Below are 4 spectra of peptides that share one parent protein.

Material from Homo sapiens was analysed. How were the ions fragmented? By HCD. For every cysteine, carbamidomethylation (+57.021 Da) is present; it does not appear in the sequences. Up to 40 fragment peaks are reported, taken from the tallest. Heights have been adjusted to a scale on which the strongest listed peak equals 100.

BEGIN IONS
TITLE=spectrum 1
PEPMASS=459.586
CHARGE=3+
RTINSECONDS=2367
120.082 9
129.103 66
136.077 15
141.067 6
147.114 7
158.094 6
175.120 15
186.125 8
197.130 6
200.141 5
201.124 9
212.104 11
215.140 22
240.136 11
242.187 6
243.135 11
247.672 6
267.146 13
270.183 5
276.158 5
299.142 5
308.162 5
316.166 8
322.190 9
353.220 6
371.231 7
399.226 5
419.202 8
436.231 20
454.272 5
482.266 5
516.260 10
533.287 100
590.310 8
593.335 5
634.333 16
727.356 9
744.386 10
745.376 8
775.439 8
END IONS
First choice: LKELMQTPNFR [high, 99%]
Peaks accounted for: imm F = 120.082; y1-NH3+ = 158.094; y1+ = 175.120; PN internal = 212.104; EL-CO internal = 215.140; b2+ = 242.187; EL internal = 243.135; y4++ = 267.146; y2+ = 322.190; b3-H2O+ = 353.220; b3+ = 371.231; y3-NH3+ = 419.202; y3+ = 436.231; y4-NH3+ = 516.260; y4+ = 533.287; y5+ = 634.333; y6-H2O+ = 744.386

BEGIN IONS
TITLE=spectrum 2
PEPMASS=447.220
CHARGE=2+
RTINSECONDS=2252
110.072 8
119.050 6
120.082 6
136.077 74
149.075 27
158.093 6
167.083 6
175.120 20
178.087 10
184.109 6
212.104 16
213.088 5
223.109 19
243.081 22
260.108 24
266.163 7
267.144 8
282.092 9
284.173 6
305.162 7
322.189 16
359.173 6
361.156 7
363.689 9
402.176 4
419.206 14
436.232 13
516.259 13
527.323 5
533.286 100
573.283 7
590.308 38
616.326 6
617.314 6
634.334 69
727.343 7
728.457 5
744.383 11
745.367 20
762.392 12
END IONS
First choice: MQTPNFR [high, 99%]
Peaks accounted for: imm F = 120.082; y1-NH3+ = 158.093; y1+ = 175.120; PN-CO internal = 184.109; PN internal = 212.104; b2-NH3+ = 243.081; b2+ = 260.108; y4++ = 267.144; y2-NH3+ = 305.162; y2+ = 322.189; PNF internal = 359.173; b3+ = 361.156; y3-NH3+ = 419.206; y3+ = 436.232; y4-NH3+ = 516.259; y4+ = 533.286; y5-H2O+ = 616.326; y5-NH3+ = 617.314; y5+ = 634.334; y6-H2O+ = 744.383; y6-NH3+ = 745.367; y6+ = 762.392

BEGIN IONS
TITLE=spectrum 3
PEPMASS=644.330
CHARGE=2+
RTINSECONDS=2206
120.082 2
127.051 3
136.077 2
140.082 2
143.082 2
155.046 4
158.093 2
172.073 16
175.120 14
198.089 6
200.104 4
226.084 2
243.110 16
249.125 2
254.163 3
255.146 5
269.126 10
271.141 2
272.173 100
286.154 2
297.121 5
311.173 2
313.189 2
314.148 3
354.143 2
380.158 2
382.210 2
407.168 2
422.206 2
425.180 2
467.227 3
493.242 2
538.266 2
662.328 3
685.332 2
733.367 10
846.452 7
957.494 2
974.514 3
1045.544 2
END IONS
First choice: GNAAQLAQFDPR [high, 99%]
Peaks accounted for: imm F = 120.082; AA internal = 143.082; b2-NH3+ = 155.046; y1-NH3+ = 158.093; b2+ = 172.073; y1+ = 175.120; AQ internal = 200.104; b3-NH3+ = 226.084; b3+ = 243.110; y2-H2O+ = 254.163; y2-NH3+ = 255.146; AAQ internal = 271.141; y2+ = 272.173; a4+ = 286.154; b4-NH3+ = 297.121; AQL internal = 313.189; b4+ = 314.148; b5-NH3+ = 425.180; b6-NH3+ = 538.266; y5+ = 662.328; y6+ = 733.367; y7+ = 846.452; y8+ = 974.514; y9+ = 1045.544

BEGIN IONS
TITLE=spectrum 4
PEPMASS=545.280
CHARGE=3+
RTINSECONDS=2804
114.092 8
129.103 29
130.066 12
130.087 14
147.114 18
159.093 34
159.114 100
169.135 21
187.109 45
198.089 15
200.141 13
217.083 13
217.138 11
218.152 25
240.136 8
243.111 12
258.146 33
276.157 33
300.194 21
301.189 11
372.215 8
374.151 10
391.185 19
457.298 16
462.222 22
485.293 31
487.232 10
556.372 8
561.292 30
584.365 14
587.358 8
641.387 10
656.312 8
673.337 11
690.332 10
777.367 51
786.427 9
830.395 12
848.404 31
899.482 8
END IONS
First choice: SVLMGANIASEVADEK [high, 99%]
Peaks accounted for: y1-H2O+ = 129.103; y1-NH3+ = 130.087; y1+ = 147.114; a2+ = 159.114; b2+ = 187.109; SE internal = 217.083; GAN internal = 243.111; y2-H2O+ = 258.146; y2+ = 276.157; b3+ = 300.194; MGAN internal = 374.151; y3+ = 391.185; y4+ = 462.222; y5+ = 561.292; b7-NH3+ = 656.312; b7+ = 673.337; y6+ = 690.332; y7+ = 777.367; b8+ = 786.427; y8-H2O+ = 830.395; y8+ = 848.404

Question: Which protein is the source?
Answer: Glycerol-3-phosphate dehydrogenase [NAD(+)], cytoplasmic (GPD1, P21695).

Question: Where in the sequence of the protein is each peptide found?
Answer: GNAAQLAQFDPR (24-35), SVLMGANIASEVADEK (145-160), LKELMQTPNFR (177-187), MQTPNFR (181-187).

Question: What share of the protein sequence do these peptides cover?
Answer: Covered: 39 of 349 residues = 11%.